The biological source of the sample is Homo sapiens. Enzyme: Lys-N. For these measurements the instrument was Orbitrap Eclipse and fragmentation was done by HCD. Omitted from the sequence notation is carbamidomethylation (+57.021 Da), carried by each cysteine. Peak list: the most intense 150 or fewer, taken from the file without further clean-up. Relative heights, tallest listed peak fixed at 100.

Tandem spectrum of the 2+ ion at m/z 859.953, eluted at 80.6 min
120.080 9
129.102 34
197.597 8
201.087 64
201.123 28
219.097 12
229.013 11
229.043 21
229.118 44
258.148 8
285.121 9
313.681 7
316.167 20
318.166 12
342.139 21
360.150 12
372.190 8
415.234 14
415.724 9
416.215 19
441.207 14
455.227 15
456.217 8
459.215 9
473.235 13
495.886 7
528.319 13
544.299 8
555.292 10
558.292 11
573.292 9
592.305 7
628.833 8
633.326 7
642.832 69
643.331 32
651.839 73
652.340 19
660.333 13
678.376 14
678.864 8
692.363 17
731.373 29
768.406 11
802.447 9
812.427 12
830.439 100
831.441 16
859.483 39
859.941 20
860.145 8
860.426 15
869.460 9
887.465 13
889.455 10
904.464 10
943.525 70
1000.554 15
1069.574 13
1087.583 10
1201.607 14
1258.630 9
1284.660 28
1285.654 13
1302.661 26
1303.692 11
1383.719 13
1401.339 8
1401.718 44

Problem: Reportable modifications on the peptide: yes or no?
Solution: No, none.

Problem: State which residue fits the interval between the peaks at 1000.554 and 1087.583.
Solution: The spacing of 87.029 matches serine (S), whose residue mass is 87.032.

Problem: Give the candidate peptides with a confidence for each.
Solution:
1. KESAPFAVIGSNTVVEA (very strong)

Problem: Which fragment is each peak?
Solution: 120.080 = immonium F, 201.087 = y2-H2O, 201.123 = int TV, 219.097 = y2, 229.118 = int VE, 258.148 = b2, 316.167 = int APF, 318.166 = y3, 360.150 = int GSNT, 372.190 = int IGSN, 415.234 = int PFAV, 415.724 = b8 2+, 416.215 = b4, 528.319 = int PFAVI, 544.299 = b11 2+, 592.305 = b12-H2O 2+, 642.832 = b13-H2O 2+, 643.331 = b13-H2O 2+ isotope, 651.839 = b13 2+, 652.340 = b13 2+ isotope, 660.333 = b6, 692.363 = b14-H2O 2+, 731.373 = b7, 802.447 = a8, 812.427 = b8-H2O, 830.439 = b8, 831.441 = b8 isotope, 889.455 = y9, 943.525 = b9, 1000.554 = b10, 1069.574 = b11-H2O, 1087.583 = b11, 1201.607 = b12, 1284.660 = b13-H2O, 1285.654 = b13-H2O isotope, 1302.661 = b13, 1303.692 = y13, 1383.719 = b14-H2O, 1401.718 = b14